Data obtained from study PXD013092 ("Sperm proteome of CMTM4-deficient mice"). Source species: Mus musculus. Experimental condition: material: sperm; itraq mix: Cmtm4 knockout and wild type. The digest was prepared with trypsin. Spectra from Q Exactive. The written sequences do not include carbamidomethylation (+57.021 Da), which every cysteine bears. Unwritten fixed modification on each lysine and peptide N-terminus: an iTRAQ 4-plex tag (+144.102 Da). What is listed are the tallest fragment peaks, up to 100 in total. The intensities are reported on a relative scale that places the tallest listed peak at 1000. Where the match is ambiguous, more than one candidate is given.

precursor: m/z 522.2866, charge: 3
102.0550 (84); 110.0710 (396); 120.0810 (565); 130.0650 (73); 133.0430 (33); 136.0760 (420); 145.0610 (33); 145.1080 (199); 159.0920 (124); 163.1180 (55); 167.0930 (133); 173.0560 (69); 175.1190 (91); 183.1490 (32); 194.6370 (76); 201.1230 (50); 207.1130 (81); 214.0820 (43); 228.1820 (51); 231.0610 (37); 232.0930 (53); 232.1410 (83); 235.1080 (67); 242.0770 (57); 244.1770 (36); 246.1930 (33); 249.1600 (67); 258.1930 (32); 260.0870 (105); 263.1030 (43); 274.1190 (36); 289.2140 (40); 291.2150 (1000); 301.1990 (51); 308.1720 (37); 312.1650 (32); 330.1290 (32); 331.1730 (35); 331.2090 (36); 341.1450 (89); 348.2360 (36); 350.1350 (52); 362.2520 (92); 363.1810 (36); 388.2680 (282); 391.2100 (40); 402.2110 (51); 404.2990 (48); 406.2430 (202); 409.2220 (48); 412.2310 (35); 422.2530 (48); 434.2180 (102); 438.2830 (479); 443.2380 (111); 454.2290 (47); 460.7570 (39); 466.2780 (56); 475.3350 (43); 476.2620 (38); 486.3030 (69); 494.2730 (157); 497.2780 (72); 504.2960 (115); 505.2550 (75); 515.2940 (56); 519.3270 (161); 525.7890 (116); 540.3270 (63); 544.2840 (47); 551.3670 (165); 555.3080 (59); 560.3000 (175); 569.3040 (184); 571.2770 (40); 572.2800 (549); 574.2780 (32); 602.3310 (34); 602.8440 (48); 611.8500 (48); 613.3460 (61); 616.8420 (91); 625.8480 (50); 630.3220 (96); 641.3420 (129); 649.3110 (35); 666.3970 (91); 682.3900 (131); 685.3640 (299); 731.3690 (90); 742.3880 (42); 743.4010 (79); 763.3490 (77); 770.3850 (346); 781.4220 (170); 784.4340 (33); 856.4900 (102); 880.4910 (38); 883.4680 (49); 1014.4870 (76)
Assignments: 291.22 (y1), 438.28 (y2), 551.37 (y3), 666.40 (y4), 781.42 (y5), 391.21 (y5^2+), 880.49 (y6), 232.14 (b1), 443.24 (b3), 572.28 (b4), 685.36 (b5), 784.43 (b6), 1014.49 (b8), 301.20 (a2), 544.28 (a4), 330.13 (int VDD), 341.15 (int PNE), 454.23 (int PNEL), 102.06 (imm. E), 120.08 (imm. F), 145.11 (tag ion)
ID: SPNELVDDLFK
Estimated confidence: almost certain
PTMs: only the fixed ones
Elemental formula: C65[13C]6H113N15[15N]2O22
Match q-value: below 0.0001
Organism: Mus musculus
Precursor neutral mass: 1563.838 Da
Order taken from the database: P2-N3